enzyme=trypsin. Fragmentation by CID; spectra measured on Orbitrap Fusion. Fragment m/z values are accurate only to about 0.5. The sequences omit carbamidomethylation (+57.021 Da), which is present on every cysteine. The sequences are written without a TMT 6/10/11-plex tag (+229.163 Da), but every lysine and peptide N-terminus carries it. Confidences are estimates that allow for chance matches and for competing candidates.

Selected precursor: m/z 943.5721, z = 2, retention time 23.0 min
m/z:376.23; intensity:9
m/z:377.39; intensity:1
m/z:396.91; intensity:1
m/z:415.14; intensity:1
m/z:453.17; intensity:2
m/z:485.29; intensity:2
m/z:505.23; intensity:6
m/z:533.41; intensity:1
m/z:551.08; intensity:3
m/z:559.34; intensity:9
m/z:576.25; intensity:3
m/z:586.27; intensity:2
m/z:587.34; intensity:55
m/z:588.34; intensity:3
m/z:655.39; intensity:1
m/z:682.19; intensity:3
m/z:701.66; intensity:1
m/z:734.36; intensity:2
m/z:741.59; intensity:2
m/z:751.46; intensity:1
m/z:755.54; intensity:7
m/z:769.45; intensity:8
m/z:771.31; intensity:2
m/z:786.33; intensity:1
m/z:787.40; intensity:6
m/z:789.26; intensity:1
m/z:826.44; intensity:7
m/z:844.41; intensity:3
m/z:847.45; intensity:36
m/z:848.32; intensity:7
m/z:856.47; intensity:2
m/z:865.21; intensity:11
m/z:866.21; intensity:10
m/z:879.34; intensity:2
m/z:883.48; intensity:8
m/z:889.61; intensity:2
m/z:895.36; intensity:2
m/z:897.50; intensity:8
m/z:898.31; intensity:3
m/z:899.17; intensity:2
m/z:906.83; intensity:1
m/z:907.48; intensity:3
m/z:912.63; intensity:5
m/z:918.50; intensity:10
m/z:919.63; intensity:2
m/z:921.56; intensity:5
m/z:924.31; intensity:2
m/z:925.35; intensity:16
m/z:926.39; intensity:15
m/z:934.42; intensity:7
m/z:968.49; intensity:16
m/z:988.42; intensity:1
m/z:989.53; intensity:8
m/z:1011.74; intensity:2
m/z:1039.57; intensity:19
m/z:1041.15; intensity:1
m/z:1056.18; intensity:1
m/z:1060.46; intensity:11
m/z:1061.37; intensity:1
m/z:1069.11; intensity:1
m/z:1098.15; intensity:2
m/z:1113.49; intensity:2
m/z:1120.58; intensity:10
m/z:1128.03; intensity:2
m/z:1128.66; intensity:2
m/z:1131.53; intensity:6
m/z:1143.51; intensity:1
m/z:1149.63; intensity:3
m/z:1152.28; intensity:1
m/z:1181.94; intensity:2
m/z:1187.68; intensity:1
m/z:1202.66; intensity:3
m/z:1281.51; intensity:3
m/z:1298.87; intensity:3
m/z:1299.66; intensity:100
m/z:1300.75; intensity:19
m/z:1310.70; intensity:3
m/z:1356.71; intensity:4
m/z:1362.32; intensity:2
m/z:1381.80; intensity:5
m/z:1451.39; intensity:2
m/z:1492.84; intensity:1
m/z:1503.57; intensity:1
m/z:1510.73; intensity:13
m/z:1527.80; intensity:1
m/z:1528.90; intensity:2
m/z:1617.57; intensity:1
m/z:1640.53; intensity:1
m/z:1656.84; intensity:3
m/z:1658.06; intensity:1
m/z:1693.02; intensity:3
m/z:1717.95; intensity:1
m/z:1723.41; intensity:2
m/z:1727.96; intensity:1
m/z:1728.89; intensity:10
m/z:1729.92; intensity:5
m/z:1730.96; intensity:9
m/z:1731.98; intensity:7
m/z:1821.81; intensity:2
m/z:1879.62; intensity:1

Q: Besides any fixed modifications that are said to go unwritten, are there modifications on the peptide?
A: Yes. What should be reported: oxidation on P8.

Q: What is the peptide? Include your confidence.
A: KPAAAAAP[+15.9949]GTAEK, probability 90%

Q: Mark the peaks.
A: 1299.66 is y12 | 587.34 is b1 | 847.45 is y6 | 1039.57 is b7 | 1300.75 is y12 isotope | 968.49 is b6 | 1510.73 is b12 | 1060.46 is y9 | 918.50 is y7 | 376.23 is y1 | 559.34 is a1 | 989.53 is y8 | 897.50 is b5 | 826.44 is b4 | 755.54 is b3 | 934.42 is p-H2O²⁺ | 848.32 is y6 isotope | 1131.53 is y10 | 505.23 is y2 | 1381.80 is b11 | 588.34 is b1 isotope | 576.25 is y3 | 898.31 is b5 isotope | 1310.70 is b10 | 1202.66 is y11 | 919.63 is y7 isotope | 734.36 is y5 | 377.39 is y1 isotope | 1061.37 is y9 isotope